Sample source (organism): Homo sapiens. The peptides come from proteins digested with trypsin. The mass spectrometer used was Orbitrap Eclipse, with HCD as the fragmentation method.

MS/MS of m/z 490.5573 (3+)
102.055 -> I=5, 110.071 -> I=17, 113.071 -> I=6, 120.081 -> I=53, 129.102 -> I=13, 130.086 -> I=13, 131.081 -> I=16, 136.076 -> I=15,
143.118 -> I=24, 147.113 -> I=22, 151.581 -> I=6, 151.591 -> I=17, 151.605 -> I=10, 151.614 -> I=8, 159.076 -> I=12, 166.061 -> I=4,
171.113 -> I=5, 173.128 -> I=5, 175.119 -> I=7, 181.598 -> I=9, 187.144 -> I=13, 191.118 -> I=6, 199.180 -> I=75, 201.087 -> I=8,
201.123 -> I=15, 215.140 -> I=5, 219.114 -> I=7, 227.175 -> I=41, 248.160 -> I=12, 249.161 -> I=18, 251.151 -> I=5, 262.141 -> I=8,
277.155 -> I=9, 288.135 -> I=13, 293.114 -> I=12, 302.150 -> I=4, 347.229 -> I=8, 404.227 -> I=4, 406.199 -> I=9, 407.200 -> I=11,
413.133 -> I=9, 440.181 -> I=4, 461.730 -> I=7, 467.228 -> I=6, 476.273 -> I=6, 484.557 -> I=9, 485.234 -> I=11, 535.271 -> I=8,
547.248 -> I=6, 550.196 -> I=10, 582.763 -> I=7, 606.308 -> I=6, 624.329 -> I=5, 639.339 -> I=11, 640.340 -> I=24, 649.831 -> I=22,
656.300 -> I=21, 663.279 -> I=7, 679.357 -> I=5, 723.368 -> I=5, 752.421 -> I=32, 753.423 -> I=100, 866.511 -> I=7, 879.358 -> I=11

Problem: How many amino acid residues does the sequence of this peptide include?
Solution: Length: 13 residues.

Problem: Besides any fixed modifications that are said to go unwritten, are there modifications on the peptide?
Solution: Yep: trioxidation on C11.

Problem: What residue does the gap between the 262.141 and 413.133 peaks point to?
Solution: Observed 150.992, residue mass 150.994, matched to cysteine (C) with trioxidation.

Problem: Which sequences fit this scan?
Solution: GTFATLSELHC(triox)DK
ID confidence: 0.90

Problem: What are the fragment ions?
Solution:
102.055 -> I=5 immonium E, 110.071 -> I=17 immonium H, 113.071 -> I=6 unknown, 120.081 -> I=53 immonium F, 129.102 -> I=13 y1-H2O, 130.086 -> I=13 y1-NH3, 131.081 -> I=16 a2, 136.076 -> I=15 unknown,
143.118 -> I=24 unknown, 147.113 -> I=22 y1, 151.581 -> I=6 unknown, 151.591 -> I=17 unknown, 151.605 -> I=10 unknown, 151.614 -> I=8 unknown, 159.076 -> I=12 b2, 166.061 -> I=4 unknown,
171.113 -> I=5 unknown, 173.128 -> I=5 unknown, 175.119 -> I=7 unknown, 181.598 -> I=9 unknown, 187.144 -> I=13 unknown, 191.118 -> I=6 unknown, 199.180 -> I=75 unknown, 201.087 -> I=8 unknown,
201.123 -> I=15 unknown, 215.140 -> I=5 unknown, 219.114 -> I=7 unknown, 227.175 -> I=41 unknown, 248.160 -> I=12 unknown, 249.161 -> I=18 unknown, 251.151 -> I=5 unknown, 262.141 -> I=8 y2,
277.155 -> I=9 unknown, 288.135 -> I=13 b3-H2O, 293.114 -> I=12 unknown, 302.150 -> I=4 unknown, 347.229 -> I=8 unknown, 404.227 -> I=4 unknown, 406.199 -> I=9 unknown, 407.200 -> I=11 unknown,
413.133 -> I=9 y3, 440.181 -> I=4 y7++, 461.730 -> I=7 unknown, 467.228 -> I=6 int. SELH, 476.273 -> I=6 unknown, 484.557 -> I=9 parent-H2O+++, 485.234 -> I=11 unknown, 535.271 -> I=8 unknown,
547.248 -> I=6 y9++, 550.196 -> I=10 y4, 582.763 -> I=7 y10++, 606.308 -> I=6 unknown, 624.329 -> I=5 unknown, 639.339 -> I=11 unknown, 640.340 -> I=24 unknown, 649.831 -> I=22 unknown,
656.300 -> I=21 y11++, 663.279 -> I=7 y5, 679.357 -> I=5 unknown, 723.368 -> I=5 unknown, 752.421 -> I=32 unknown, 753.423 -> I=100 unknown, 866.511 -> I=7 unknown, 879.358 -> I=11 y7

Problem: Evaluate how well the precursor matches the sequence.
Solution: Error -0.2 ppm vs. calculated m/z 490.5574.

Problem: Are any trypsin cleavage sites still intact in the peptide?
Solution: No, none.

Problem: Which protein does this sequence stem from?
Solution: Hemoglobin subunit beta (HBB, P68871), residues 84 to 96.

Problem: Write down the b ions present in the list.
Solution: b2.